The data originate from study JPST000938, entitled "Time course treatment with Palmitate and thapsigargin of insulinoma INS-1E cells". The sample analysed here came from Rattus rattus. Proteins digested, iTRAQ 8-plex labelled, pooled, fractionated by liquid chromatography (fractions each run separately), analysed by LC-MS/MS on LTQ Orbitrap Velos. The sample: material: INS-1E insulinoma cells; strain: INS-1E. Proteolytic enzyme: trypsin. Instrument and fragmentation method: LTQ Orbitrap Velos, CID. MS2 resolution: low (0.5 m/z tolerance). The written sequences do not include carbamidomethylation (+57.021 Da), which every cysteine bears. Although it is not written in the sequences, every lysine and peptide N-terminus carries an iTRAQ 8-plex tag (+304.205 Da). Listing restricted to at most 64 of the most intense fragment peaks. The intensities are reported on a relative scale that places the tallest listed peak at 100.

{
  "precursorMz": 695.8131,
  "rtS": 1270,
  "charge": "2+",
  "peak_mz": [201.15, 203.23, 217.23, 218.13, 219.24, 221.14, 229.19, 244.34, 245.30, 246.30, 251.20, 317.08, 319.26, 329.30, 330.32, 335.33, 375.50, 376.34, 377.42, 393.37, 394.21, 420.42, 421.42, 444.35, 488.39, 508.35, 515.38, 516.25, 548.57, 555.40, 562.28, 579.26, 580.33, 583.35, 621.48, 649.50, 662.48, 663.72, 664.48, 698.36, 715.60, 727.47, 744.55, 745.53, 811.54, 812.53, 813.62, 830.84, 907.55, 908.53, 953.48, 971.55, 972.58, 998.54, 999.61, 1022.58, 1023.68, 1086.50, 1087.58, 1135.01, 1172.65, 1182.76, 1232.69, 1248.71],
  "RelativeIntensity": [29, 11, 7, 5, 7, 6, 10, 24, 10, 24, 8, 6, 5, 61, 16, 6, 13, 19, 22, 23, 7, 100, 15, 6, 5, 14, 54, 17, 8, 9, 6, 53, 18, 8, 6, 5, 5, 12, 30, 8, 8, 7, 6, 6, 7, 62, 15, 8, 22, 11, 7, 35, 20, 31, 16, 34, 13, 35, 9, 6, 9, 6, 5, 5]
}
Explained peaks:
- 246.30: y2
- 393.37: y3
- 508.35: y4
- 579.26: y5
- 971.55: y8
- 420.42: b1
- 583.35: b2
- 812.53: b4
- 998.54: b6
- 229.19: y2-NH3
- 376.34: y3-NH3
- 562.28: y5-NH3
- 953.48: y8-H2O
- 555.40: a2
- 394.21: y3 M+1
- 421.42: b1 M+1
- 580.33: y5 M+1
- 813.62: b4 M+1
- 972.58: y8 M+1
- 999.61: b6 M+1
Rank 1: DYNDADM(ox)AR
Posterior probability: 0.99
Calculated monoisotopic mass: 1389.6137 Da; Mass error: -1.5 ppm; Bonds covered: 6 of 8; Source protein: LRP chaperone MESD (Mesd, Q5U2R7); Measured neutral mass: 1389.612 Da